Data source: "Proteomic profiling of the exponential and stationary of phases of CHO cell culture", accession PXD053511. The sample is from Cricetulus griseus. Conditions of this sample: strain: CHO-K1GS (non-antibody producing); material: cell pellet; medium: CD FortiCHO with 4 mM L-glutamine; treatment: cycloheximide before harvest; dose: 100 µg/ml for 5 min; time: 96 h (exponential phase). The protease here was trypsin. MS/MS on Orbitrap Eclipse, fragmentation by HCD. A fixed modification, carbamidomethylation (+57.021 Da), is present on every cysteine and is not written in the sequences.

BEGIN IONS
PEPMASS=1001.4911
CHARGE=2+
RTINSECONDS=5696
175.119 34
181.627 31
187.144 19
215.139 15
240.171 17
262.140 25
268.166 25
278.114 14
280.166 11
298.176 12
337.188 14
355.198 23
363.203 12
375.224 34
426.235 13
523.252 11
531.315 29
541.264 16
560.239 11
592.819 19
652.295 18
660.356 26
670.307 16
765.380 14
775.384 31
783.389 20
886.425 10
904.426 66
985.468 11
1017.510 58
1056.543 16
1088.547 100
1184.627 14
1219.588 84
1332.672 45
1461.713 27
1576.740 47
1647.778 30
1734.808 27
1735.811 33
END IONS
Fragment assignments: 240.171 a_3, 262.140 y_2, 268.166 b_3, 280.166 PLS-H2O internal, 298.176 PLS internal, 337.188 b_4-H2O, 355.198 b_4, 375.224 y_3, 426.235 b_5, 523.252 b_6-H2O, 531.315 y_5, 541.264 b_6, 652.295 b_7-H2O, 660.356 y_6, 670.307 b_7, 765.380 b_8-H2O, 775.384 y_7, 783.389 b_8, 904.426 y_8, 985.468 b_10, 1017.510 y_9, 1088.547 y_10, 1219.588 y_11, 1332.672 y_12, 1461.713 y_13, 1576.740 y_14, 1647.778 y_15, 1734.808 y_16, 1735.811 y_16+i
Best match: GPLSADELMAIEDEGVLDK
Reliability: 99%
Competing matches: none close
Modifications: none | Chemical formula: C85H140N20O33S | Intensity explained: 82% | Measured neutral mass: 2000.968 Da | Residues the ladder does not order: G1-L3, G15-V16, D18-K19